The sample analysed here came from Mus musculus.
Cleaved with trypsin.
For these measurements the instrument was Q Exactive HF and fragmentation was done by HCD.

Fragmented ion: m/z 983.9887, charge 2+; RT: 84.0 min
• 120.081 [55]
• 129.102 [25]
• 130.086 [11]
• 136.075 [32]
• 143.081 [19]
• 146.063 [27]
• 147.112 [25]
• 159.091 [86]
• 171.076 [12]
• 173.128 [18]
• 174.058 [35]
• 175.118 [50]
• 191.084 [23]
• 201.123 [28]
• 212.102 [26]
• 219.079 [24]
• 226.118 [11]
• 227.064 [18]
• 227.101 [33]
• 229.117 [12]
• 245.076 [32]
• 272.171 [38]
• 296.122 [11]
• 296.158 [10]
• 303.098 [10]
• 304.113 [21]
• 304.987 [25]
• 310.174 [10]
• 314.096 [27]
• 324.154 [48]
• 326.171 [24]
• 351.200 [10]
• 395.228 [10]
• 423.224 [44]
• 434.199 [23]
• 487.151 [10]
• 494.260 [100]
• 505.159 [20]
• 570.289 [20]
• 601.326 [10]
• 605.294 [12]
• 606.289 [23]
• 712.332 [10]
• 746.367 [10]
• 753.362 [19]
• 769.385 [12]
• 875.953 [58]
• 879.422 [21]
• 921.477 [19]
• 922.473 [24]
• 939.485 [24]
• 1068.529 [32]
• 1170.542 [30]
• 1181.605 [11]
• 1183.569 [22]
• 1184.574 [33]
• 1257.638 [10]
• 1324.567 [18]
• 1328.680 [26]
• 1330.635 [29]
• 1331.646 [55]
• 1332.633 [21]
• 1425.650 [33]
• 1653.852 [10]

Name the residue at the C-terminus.
Lysine, symbol K.

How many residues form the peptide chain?
The peptide has 17 residues.

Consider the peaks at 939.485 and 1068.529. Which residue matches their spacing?
The observed gap, 129.044, agrees with the residue mass of glutamate (E), 129.043.

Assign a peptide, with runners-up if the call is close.
ESPPEVFIEGIFQPSYK
Confidence: firm, 99%

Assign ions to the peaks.
y1+ 147.11, y2+ 310.17, y4+ 494.26, y6+ 769.39, y8+ 939.49, y9+ 1068.53, y10+ 1181.61, y11+ 1328.68, y14+ 1653.85, y15++ 875.95, y1-H2O+ 129.10, y1-NH3+ 130.09, y5-NH3+ 605.29, y8-H2O+ 921.48, y8-NH3+ 922.47, b3-H2O+ 296.12, internal-PPE 324.15, internal-PEV 326.17, internal-PPEV 423.22, internal-PPEVF 570.29, Imm-F 120.08, Imm-Y 136.08

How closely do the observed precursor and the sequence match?
The calculated value is m/z 983.9935, and the resulting error is -4.9 ppm.

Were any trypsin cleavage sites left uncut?
Missed cleavages: none.

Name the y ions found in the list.
y1, y2, y4, y6, y8, y9, y10, y11, y14 and y15.